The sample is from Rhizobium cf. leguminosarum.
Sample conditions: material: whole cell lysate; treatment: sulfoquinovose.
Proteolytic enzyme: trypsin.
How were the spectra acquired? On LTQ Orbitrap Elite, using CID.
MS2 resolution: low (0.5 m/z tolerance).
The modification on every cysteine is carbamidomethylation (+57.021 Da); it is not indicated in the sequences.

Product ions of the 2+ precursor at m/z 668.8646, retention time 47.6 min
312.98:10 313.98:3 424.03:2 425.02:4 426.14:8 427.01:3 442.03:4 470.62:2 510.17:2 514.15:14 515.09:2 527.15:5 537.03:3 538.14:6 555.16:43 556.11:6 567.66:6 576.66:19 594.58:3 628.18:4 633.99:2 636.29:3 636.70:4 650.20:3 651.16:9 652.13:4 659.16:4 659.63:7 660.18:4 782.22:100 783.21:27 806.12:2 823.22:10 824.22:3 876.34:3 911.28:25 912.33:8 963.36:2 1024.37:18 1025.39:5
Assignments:
514.15: y4
628.18: y5 +N
782.22: y7 +PG
911.28: y8 +E
1024.37: y9 +I
576.66: y10++ +Q
312.98: b3 +ALQ
426.14: b4 +I
555.16: b5 +E
823.22: b8 +PGN
538.14: b5-NH3
527.15: a5
427.01: b4 isotope
515.09: y4 isotope
556.11: b5 isotope
783.21: y7 isotope
824.22: b8 isotope
912.33: y8 isotope
1025.39: y9 isotope
Suggested sequence: ALQIEPGNPEIR
Match confidence: near certain, 99%
PTMs: none
Mass error: -0.0 ppm
Backbone bonds with an ion: 6 of 11
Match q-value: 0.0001